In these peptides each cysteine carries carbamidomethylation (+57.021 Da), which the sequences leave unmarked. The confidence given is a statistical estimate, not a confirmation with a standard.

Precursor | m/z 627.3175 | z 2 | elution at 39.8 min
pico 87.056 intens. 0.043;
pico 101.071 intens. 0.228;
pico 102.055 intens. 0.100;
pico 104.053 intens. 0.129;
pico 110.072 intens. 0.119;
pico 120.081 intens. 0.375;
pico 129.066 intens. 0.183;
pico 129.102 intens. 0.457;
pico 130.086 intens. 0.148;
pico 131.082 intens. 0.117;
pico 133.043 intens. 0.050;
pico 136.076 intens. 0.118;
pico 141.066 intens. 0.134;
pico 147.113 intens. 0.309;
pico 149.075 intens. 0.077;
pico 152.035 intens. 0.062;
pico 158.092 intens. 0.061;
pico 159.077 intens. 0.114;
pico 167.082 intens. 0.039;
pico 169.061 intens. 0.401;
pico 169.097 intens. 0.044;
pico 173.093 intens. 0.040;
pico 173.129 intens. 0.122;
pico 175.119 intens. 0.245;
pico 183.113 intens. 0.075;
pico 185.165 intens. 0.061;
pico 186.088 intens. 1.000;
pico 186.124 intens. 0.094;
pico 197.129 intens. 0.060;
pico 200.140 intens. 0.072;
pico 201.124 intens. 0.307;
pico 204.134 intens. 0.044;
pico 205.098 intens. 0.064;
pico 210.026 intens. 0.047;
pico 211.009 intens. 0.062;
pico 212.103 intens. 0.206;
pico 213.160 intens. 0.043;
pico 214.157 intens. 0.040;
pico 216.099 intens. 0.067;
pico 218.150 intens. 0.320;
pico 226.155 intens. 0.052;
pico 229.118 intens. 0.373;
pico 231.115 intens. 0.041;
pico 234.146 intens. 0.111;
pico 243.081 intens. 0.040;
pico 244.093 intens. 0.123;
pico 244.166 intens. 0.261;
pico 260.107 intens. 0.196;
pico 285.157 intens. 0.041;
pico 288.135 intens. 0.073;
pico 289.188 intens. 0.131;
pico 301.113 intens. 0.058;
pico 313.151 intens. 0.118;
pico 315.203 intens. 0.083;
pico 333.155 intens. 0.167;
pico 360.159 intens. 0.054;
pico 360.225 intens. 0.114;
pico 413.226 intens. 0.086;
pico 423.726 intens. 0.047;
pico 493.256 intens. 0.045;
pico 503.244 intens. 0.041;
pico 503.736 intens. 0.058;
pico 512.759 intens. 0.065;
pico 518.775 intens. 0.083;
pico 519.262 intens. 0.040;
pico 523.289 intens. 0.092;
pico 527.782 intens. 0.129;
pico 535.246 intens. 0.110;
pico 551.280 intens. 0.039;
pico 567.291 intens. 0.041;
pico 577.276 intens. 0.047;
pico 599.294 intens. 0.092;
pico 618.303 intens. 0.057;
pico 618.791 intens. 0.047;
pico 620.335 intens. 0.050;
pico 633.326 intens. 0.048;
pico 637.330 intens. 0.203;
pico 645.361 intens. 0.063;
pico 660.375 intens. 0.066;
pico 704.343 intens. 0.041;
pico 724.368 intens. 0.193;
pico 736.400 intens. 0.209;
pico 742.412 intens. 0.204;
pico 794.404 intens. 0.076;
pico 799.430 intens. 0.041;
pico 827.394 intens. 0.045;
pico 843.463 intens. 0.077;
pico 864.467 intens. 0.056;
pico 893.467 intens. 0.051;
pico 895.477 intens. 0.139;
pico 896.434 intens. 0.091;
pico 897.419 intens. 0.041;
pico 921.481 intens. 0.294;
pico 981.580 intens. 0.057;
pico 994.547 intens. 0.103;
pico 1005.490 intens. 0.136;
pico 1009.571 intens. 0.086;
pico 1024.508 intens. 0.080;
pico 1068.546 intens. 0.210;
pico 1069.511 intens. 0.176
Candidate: GQFGQVNYAAAK (confident)
PTMs: none | Molecular formula: C56H84N16O17 | Calculated monoisotopic mass: 1252.6200 Da | Error: +0.3 ppm | Bonds covered: 9 of 11 | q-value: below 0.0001
Peak labels:
- 87.056: N immonium
- 101.071: Q immonium
- 120.081: F immonium
- 129.102: y1-H2O
- 130.086: y1-NH3
- 136.076: Y immonium
- 147.113: y1
- 158.092: a2
- 169.061: b2-NH3
- 186.088: b2
- 200.140: y2-H2O
- 201.124: y2-NH3
- 218.150: y2
- 285.157: internal GQV
- 289.188: y3
- 333.155: b3
- 360.225: y4
- 523.289: y5
- 599.294: b6-H2O
- 637.330: y6
- 736.400: y7
- 921.481: y9
- 1068.546: y10

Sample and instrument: Digestion: trypsin. Peptides were fragmented with HCD and the spectra were recorded on Q Exactive HF-X.